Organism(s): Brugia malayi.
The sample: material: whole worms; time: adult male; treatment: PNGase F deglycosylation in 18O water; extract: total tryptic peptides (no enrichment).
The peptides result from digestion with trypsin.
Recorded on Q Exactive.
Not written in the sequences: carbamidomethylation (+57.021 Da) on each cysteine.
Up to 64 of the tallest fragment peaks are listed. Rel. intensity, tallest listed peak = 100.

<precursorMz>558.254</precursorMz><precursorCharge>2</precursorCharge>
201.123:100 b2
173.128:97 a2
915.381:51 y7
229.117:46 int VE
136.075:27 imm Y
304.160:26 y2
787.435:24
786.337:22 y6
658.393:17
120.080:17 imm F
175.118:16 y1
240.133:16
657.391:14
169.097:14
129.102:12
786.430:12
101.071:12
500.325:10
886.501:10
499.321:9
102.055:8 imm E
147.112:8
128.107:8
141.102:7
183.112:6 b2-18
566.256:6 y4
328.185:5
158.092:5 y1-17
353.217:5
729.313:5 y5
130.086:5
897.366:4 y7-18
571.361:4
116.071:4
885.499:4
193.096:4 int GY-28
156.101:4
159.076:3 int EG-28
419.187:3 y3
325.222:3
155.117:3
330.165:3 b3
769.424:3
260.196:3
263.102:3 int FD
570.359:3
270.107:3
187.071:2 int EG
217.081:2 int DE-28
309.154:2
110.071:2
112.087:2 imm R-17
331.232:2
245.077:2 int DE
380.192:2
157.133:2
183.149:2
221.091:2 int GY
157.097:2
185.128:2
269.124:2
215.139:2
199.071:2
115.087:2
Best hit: TVEGYFDER
Est. probability: 0.99
Not ruled out: -
Formula: C49H70N12O18 | Calculated monoisotopic mass: 1114.4931 Da | Intensity explained: 65% | Bond coverage: 7 of 8 | Stretches of unproven order: T1-V2